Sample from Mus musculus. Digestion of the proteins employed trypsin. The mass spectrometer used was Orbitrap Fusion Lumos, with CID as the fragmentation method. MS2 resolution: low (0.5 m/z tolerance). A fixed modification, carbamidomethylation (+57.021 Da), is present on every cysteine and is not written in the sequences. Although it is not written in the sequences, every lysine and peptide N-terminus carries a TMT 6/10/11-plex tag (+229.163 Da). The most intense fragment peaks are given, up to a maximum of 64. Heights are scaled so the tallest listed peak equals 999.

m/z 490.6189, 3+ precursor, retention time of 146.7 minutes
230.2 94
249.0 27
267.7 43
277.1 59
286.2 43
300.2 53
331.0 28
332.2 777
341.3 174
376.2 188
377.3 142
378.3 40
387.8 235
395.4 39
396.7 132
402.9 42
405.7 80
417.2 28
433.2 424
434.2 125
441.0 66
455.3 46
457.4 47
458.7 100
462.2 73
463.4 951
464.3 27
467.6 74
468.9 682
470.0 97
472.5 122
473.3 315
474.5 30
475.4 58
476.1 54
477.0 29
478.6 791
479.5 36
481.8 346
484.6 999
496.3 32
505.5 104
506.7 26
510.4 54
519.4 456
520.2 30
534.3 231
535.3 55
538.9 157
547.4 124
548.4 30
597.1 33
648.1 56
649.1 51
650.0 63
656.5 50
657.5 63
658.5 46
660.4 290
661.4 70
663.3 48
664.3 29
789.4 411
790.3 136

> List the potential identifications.
FLGLEM[+15.9949]TGK (firm)

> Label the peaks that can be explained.
y4 2+ 341.3
y1 376.2
y5-H2O 2+ 396.7
y5 2+ 405.7
y2 433.2
y2 13C 434.2
b6 2+ 468.9
prec-H2O 3+ 484.6
b7 2+ or a3 519.4
y3 534.3
y3 13C 535.3
b8-H2O 2+ or y8-NH3 2+ 538.9
y8 2+ or b3 547.4
b4 660.4
b4 13C 661.4
b5 789.4
b5 13C 790.3

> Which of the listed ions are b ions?
b4, b5 and b6.

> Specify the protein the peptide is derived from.
Stromelysin-1 (Mmp3, P28862), residues 70 to 78; the same sequence is also encoded elsewhere (other genes: 1).

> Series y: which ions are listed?
y1, y2, y3, y4 and y5.